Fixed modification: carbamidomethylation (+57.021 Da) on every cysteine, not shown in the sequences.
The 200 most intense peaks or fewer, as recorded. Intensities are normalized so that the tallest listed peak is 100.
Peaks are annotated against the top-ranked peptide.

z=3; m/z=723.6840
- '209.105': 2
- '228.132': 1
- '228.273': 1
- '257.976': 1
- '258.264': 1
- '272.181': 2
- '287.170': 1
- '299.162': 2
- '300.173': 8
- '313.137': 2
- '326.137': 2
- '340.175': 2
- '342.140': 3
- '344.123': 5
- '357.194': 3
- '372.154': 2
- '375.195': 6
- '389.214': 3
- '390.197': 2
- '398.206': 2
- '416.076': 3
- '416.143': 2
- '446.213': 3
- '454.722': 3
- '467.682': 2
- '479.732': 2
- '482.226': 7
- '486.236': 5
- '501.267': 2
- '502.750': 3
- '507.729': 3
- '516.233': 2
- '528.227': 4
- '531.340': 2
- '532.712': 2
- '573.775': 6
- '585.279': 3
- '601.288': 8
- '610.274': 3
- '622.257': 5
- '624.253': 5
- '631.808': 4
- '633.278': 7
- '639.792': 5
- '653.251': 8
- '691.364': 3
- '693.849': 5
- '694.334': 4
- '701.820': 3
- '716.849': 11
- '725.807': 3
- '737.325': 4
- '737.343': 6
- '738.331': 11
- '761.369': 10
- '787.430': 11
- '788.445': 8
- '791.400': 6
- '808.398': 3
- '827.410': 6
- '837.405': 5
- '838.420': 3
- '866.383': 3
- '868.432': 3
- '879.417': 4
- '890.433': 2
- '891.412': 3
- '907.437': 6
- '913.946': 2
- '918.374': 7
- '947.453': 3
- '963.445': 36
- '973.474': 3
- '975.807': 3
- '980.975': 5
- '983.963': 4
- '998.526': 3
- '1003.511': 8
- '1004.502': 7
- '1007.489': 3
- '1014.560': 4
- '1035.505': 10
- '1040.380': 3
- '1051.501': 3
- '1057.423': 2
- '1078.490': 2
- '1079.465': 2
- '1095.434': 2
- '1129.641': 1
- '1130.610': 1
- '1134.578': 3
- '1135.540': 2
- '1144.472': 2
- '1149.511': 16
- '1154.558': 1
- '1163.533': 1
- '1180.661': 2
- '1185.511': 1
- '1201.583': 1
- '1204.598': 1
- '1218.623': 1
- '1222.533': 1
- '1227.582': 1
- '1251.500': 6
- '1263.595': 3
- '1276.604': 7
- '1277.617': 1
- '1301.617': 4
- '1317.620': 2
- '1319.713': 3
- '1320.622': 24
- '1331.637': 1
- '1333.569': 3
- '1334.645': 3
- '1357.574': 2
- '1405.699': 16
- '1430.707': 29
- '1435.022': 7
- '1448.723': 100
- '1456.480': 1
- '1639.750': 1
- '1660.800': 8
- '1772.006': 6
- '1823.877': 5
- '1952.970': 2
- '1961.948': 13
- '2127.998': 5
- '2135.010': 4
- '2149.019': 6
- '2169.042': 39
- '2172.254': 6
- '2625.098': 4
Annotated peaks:
375.195 → y3 +AER
633.278 → y5 +EE
761.369 → y6 +K
890.433 → y7 +E
1003.511 → y8 +L
631.808 → y10^2 +QM
716.849 → y12^2 +VA
1660.800 → y14 +DL
1823.877 → y15 +Y
980.975 → y16^2 +H
209.105 → b2 +HA
624.253 → b5 +HYD
737.343 → b6 +L
907.437 → b8 +VA
1035.505 → b9 +Q
357.194 → y3-H2O
486.236 → y4-H2O
1007.489 → y17-H2O^2
1149.511 → b10-NH3
2169.042 → prec
Top candidate: HAHYDLVAQMLEKEEAER
Assignment confidence: high
PTMs: none
Chemical formula: C93H145N27O31S
Theoretical neutral mass: 2168.0321 Da
Mass error: -0.9 ppm
Intensity explained: 22%
Bonds covered: 12 of 17
Taxon: Mus musculus
Residues the ladder does not order: H1-A2, V7-A8, A16-R18

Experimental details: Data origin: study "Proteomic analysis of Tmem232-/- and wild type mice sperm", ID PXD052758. The specimen is from Mus musculus. Conditions of this sample: material: sperm from caudal epididymis; time: 8 weeks old; multiplexed genotypes: Tmem232 knockout and wild type. Proteins were proteolysed with trypsin. Acquisition was done on timsTOF Pro. Processing: isotope clusters collapsed and converted to charge 1; other peaks left as measured.